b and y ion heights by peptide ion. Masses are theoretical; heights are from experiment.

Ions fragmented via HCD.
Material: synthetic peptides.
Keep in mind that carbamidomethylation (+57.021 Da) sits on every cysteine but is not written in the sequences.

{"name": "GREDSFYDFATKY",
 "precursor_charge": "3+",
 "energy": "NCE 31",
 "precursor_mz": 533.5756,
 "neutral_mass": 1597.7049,
 "MZ": [692.300, 545.231, 182.081, 482.261, 744.356, 310.176, 629.329, 693.298, 970.390, 411.224, 458.199, 907.420, 855.363, 315.168, 1117.458, 1289.543, 343.172, 485.699, 1188.496, 273.119, 454.213],
 "int": [100, 61, 37, 33, 31, 28, 28, 27, 26, 25, 22, 11, 9, 7, 3, 3, 2, 2, 2, 1, 1],
 "assignment": ["b6", "b5", "y1", "y4", "y6", "y2", "y5", "y11^2", "b8", "y3", "b4", "y7", "b7", "y5^2", "b9", "b11", "b3", "b8^2", "b10", "b5^2", "y7^2"]}

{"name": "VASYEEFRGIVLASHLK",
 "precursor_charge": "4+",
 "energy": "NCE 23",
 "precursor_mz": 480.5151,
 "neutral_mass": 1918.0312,
 "MZ": [583.649, 749.922, 607.328, 171.113, 555.325, 668.409, 554.638, 685.401, 831.454, 484.288, 767.477, 620.880, 334.708, 576.788, 384.242, 491.735, 626.322, 982.463, 500.284, 874.970, 258.145, 278.166, 414.256, 1152.568, 147.113, 260.197, 397.256, 457.270, 520.246, 547.346, 1039.484, 937.583],
 "int": [100, 75, 48, 41, 41, 25, 24, 23, 18, 12, 12, 11, 10, 10, 7, 6, 6, 5, 4, 4, 3, 3, 3, 3, 2, 2, 2, 2, 2, 2, 2, 1],
 "assignment": ["y15^3", "y13^2", "y16^3", "b2", "y5", "y6", "y14^3", "y12^2", "y14^2", "y4", "y7", "y11^2", "y6^2", "b10^2", "y7^2", "b8^2", "b11^2", "b8", "y13^3", "y15^2", "b3", "y5^2", "y11^3", "b10", "y1", "y2", "y3", "y12^3", "b9^2", "y10^2", "b9", "y9"]}

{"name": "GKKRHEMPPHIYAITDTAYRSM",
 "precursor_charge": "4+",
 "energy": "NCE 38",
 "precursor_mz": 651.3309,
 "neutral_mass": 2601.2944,
 "MZ": [599.817, 556.255, 728.340, 627.292, 656.359, 773.409, 400.214, 531.287, 944.414, 843.367, 737.890, 482.761, 492.263, 867.462, 437.908, 515.942, 736.421, 829.951, 150.058, 393.191, 587.319, 1128.535, 186.124, 434.235, 1057.498, 1291.599, 322.176, 368.714, 964.515, 237.090, 354.527, 937.988],
 "int": [100, 33, 33, 27, 27, 27, 25, 25, 25, 22, 19, 15, 13, 13, 11, 9, 7, 7, 6, 6, 6, 6, 5, 5, 5, 5, 3, 3, 3, 2, 2, 2],
 "assignment": ["b10^2", "y4", "y6", "y5", "b11^2", "b13^2", "b10^3", "b9^2", "y8", "y7", "b12^2", "b8^2", "b12^3", "b7", "b11^3", "b13^3", "b6", "b14^2", "y1", "y3", "b15^3", "y10", "b2", "b7^2", "y9", "y11", "b8^3", "b6^2", "b8", "y2", "b9^3", "b16^2"]}

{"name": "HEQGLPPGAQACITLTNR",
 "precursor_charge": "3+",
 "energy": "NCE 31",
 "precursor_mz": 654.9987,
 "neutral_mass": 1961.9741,
 "MZ": [565.273, 604.341, 877.456, 948.493, 699.862, 717.425, 503.294, 887.437, 390.210, 175.119, 816.400, 267.109, 662.326, 543.770, 452.189, 1086.533, 1076.552, 444.222, 651.335, 1015.496, 1147.589, 574.298, 1301.663, 289.162],
 "int": [100, 58, 52, 36, 32, 30, 21, 18, 17, 13, 13, 11, 11, 10, 8, 8, 7, 4, 4, 4, 4, 3, 3, 2],
 "assignment": ["b5", "y5", "y7", "y8", "y13^2", "y6", "y4", "b9", "y3", "y1", "b8", "b2", "b6", "b11^2", "b4", "b11", "y9", "b9^2", "y12^2", "b10", "y10", "y10^2", "y12", "y2"]}

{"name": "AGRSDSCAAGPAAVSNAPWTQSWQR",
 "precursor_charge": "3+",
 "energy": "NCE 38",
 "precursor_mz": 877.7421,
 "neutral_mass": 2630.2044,
 "MZ": [933.384, 1088.527, 876.363, 175.119, 487.226, 576.289, 1360.639, 704.347, 991.474, 1172.511, 515.722, 467.196, 1159.564, 551.241, 303.178, 1101.474, 403.167, 489.257, 1273.607, 734.289, 438.685, 1459.708, 285.167, 574.258, 1271.580, 1472.655, 367.648, 544.767, 586.759, 129.066, 772.350, 1358.612],
 "int": [100, 91, 39, 37, 32, 28, 24, 21, 21, 20, 18, 17, 15, 13, 12, 12, 11, 11, 11, 10, 7, 7, 6, 4, 4, 4, 3, 3, 3, 2, 2, 2],
 "assignment": ["b10", "y8", "b9", "y1", "b5", "y4", "y11", "y5", "y7", "b13", "b11^2", "b10^2", "y9", "b12^2", "y2", "b12", "b8^2", "y3", "y10", "b7", "b9^2", "y12", "b3", "b6", "b14", "b16", "b7^2", "y8^2", "b13^2", "b2", "b17^2", "b15"]}

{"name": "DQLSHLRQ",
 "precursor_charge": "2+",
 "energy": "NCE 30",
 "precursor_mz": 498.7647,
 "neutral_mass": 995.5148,
 "MZ": [244.093, 640.353, 753.437, 553.320, 377.222, 416.262, 425.730, 303.178, 441.251, 357.177, 147.076, 320.680, 277.164, 850.453],
 "int": [100, 97, 68, 36, 29, 22, 18, 15, 15, 12, 11, 11, 7, 7],
 "assignment": ["b2", "y5", "y6", "y4", "y6^2", "y3", "b7^2", "y2", "y7^2", "b3", "y1", "y5^2", "y4^2", "b7"]}

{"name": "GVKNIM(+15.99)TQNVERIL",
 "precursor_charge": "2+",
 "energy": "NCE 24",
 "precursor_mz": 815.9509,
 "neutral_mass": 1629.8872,
 "MZ": [737.906, 750.404, 1346.710, 1119.583, 693.862, 512.319, 399.235, 972.547, 1232.667, 401.287, 530.330, 743.441, 871.500, 285.192, 787.440, 1101.572, 629.398, 659.354, 888.461, 157.097, 760.402, 1002.504],
 "int": [100, 100, 53, 47, 44, 29, 24, 24, 24, 21, 21, 18, 18, 12, 12, 12, 9, 9, 6, 3, 3, 3],
 "assignment": ["y12^2", "b13^2", "y11", "y9", "b12^2", "b5", "b4", "y8", "y10", "y3", "y4", "y6", "y7", "b3", "y13^2", "b10", "y5", "b6", "b8", "b2", "b7", "b9"]}

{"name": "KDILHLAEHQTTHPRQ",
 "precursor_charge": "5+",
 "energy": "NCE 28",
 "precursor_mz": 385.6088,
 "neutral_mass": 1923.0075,
 "MZ": [400.230, 200.619, 485.580, 439.893, 434.225, 523.274, 370.196, 402.199, 353.198, 502.755, 602.794, 269.148, 304.182, 335.506, 303.178, 357.213, 470.297, 537.289, 659.337, 460.764, 567.276, 147.076, 244.129, 319.672, 529.293, 638.337, 739.385, 607.356, 289.819, 378.520, 395.884, 396.242, 429.567, 867.443],
 "int": [100, 45, 26, 25, 16, 16, 15, 15, 10, 10, 10, 8, 8, 8, 7, 7, 7, 7, 7, 5, 5, 4, 4, 4, 4, 4, 4, 3, 1, 1, 1, 1, 1, 1],
 "assignment": ["y3", "y3^2", "y12^3", "y11^3", "y7^2", "y13^3", "y6^2", "y10^3", "b9^3", "y8^2", "y10^2", "y4^2", "b5^2", "y8^3", "y2", "b3", "b4", "y4", "y11^2", "b8^2", "y9^2", "y1", "b2", "y5^2", "b9^2", "y5", "y6", "b5", "y7^3", "y9^3", "b10^3", "b7^2", "b11^3", "y7"]}

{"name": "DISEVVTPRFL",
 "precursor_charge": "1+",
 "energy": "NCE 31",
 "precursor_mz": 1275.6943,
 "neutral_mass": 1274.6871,
 "MZ": [1160.667, 831.509, 544.261, 532.324, 445.193, 643.330, 997.531, 316.150, 744.377],
 "int": [100, 41, 35, 34, 23, 16, 16, 14, 14],
 "assignment": ["y10", "y7", "b5", "y4", "b4", "b6", "b9", "b3", "b7"]}

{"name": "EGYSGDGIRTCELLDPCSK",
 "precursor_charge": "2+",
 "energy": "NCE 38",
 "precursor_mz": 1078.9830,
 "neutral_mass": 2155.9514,
 "MZ": [491.228, 394.175, 234.145, 1666.738, 1325.543, 147.113, 606.255, 774.879, 1551.711, 187.071, 350.135, 832.423, 935.422, 1438.627],
 "int": [100, 28, 19, 17, 6, 5, 5, 4, 3, 2, 2, 2, 2, 2],
 "assignment": ["y4", "y3", "y2", "b15", "b12", "y1", "y5", "y13^2", "b14", "b2", "b3", "y7", "b9", "b13"]}

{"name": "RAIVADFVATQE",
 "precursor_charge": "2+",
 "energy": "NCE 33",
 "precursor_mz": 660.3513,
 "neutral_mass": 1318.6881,
 "MZ": [773.430, 626.362, 872.499, 943.536, 276.119, 436.753, 1044.584, 377.167, 387.219, 522.795, 148.060, 448.204, 511.335, 440.298, 341.230],
 "int": [100, 77, 75, 74, 28, 25, 22, 17, 11, 11, 7, 6, 6, 5, 4],
 "assignment": ["b7", "b6", "b8", "b9", "y2", "b8^2", "b10", "y3", "b7^2", "b10^2", "y1", "y4", "b5", "b4", "b3"]}

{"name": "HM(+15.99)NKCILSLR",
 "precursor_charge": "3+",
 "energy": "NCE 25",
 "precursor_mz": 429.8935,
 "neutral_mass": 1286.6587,
 "MZ": [488.319, 375.235, 601.403, 344.139, 400.681, 575.807, 527.240, 761.434, 175.119, 381.221, 285.102, 457.223, 502.289, 288.203, 399.145, 445.268],
 "int": [100, 44, 35, 24, 21, 14, 11, 10, 8, 8, 6, 6, 6, 4, 3, 1],
 "assignment": ["y4", "y3", "y5", "b5^2", "b6^2", "y9^2", "b4", "y6", "y1", "y6^2", "b2", "b7^2", "y8^2", "y2", "b3", "y7^2"]}

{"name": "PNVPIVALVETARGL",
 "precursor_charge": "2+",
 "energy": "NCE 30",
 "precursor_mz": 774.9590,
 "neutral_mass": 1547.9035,
 "MZ": [1238.747, 212.103, 311.171, 929.541, 1028.610, 858.504, 745.420, 620.377, 1141.694, 517.309, 646.352, 1337.815, 521.308, 619.877, 408.224, 669.411, 691.414, 416.262, 1451.858],
 "int": [100, 87, 56, 22, 12, 11, 9, 7, 6, 5, 5, 5, 4, 4, 2, 2, 2, 1, 1],
 "assignment": ["y12", "b2", "b3", "y9", "y10", "y8", "y7", "b6", "y11", "y5", "y6", "y13", "b5", "y12^2", "b4", "y13^2", "b7", "y4", "y14"]}